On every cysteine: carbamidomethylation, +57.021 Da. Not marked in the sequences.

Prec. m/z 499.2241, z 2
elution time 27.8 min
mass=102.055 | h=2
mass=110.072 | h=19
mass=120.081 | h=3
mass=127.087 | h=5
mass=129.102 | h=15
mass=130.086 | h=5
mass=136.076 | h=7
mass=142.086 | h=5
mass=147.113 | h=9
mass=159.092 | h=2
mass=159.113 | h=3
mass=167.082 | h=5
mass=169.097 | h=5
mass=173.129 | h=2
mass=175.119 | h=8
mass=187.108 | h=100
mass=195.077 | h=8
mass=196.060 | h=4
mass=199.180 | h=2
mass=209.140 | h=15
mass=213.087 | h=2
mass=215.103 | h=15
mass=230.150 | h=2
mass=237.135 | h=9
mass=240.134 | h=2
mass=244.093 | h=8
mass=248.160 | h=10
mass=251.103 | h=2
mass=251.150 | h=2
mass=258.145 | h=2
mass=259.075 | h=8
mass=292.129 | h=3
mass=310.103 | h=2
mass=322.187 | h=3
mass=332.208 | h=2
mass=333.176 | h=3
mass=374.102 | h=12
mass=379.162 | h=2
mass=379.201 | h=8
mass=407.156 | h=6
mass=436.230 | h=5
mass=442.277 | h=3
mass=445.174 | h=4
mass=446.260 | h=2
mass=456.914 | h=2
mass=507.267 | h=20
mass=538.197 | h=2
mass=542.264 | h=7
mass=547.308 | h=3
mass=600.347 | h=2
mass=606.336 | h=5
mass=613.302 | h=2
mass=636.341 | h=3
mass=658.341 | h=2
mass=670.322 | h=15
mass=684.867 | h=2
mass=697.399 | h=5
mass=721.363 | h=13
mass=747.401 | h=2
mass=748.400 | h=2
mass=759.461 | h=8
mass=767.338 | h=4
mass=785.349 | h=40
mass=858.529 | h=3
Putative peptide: EM[Oxidation]DVANFR (99%)
Modified residues: oxidation on M2
Theoretical neutral mass: 996.4335 Da
Mass error: +0.2 ppm
Bond coverage: 6 of 7
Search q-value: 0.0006
Protein match: Paladin (Pald1, P70261)
Position in protein: 503-510
Species: Mus musculus
Peaks accounted for: {"102.055": "a1", "120.081": "immonium F", "175.119": "y1", "213.087": "b2-CH4SO", "259.075": "b2-H2O", "322.187": "y2", "374.102": "b3-H2O", "436.230": "y3", "507.267": "y4", "606.336": "y5", "721.363": "y6"}
Further peaks fit a co-eluting peptide: HVLVTLGEK (2+, m/z 498.30): y1 147.113, b2 237.135, y3 333.176, y4 446.260, y5 547.308, y7 759.461, y8 858.529

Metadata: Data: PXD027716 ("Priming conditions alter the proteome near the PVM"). Biological source: Mus musculus. Sample conditions: strain: T. gondii ME49 expressing GFP and luciferase; material: bone marrow-derived dendritic cells; treatment: Toxoplasma gondii infection; time: 2 h post-infection. Enzymatic digestion was performed using trypsin. Data were collected with HCD fragmentation on Q Exactive HF.